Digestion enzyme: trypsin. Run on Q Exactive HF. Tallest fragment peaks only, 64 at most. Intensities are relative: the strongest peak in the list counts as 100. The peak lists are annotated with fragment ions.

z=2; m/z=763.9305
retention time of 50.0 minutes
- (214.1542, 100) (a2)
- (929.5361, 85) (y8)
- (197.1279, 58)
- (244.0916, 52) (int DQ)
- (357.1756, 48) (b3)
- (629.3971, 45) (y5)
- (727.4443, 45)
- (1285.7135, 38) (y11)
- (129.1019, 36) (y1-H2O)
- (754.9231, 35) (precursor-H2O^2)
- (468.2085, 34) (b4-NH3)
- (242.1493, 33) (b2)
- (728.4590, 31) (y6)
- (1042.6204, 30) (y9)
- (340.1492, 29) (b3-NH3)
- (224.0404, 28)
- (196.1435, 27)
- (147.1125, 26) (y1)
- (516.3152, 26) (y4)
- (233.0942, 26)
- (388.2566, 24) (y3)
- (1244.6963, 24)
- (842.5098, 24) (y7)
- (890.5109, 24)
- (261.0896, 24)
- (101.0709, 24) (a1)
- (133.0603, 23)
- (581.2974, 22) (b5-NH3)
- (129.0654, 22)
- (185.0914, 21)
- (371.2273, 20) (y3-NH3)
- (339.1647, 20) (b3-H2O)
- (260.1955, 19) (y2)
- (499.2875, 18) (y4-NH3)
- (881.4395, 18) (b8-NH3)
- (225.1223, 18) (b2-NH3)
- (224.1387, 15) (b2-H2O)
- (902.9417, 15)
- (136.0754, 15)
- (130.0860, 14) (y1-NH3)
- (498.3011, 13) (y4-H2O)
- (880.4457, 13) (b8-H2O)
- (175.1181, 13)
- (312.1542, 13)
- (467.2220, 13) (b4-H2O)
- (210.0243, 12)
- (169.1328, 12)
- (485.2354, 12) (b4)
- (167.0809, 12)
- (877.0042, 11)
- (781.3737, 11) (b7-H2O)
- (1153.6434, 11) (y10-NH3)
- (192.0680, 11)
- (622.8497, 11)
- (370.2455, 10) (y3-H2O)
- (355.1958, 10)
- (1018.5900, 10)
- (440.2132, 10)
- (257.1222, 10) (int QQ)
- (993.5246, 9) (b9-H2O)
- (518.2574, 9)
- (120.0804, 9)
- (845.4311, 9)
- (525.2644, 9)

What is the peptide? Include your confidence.
QIDQLSNVLQQLK - almost certain, 99%

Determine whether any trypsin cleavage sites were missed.
It has none.

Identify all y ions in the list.
y1, y2, y3, y4, y5, y6, y7, y8, y9 and y11.